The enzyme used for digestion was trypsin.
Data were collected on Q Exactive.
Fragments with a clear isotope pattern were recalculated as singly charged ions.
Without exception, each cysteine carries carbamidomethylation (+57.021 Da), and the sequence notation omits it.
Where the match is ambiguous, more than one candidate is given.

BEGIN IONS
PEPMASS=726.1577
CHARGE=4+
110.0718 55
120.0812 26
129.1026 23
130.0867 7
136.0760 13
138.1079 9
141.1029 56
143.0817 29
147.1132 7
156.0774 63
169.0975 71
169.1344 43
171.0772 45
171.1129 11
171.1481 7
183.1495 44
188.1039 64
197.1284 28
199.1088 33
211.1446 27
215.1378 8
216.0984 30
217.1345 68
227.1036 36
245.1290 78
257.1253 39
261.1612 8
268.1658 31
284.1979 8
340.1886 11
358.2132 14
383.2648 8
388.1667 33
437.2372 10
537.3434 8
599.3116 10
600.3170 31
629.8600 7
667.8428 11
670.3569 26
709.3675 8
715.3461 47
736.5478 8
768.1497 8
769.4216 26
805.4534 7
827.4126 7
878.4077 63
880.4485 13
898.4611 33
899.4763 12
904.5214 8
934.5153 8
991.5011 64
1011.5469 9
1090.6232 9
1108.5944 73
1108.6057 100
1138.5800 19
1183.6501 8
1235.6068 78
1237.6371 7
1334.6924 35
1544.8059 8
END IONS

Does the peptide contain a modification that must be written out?
Modifications to report: none.

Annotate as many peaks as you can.
1108.59: y(10), 169.10: b(2), 141.10: a(2), 110.07: imm. H, 1334.69: y(12), 898.46: y(8), 268.17: b(3), 670.36: y(6), 769.42: y(7), 129.10: y(1)-H2O, 880.45: y(8)-H2O, 340.19: internal LPE, 667.84: y(12)^2+, 437.24: internal PLPE, 599.31: y(5), 1011.55: y(9), 537.34: b(6), 383.26: internal VGIL, 1544.81: y(14), 284.20: internal GIL, 934.52: y(17)^2+, 147.11: y(1), 1237.64: y(11), 130.09: y(1)-NH3, 629.86: b(13)^2+

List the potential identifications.
APVVGILVLDGHSVPLPEPLEVAHDLSK (near certain)

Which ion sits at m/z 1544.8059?
The annotation at m/z 1544.8059 is y(14), which stands for the last 14 residues (PLPEPLEVAHDLSK), charge 1+.

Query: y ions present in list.
y1, y5, y6, y7, y8, y9, y10, y11, y12, y14 and y17.

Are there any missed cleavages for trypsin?
No.

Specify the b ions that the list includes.
b2, b3, b6 and b13.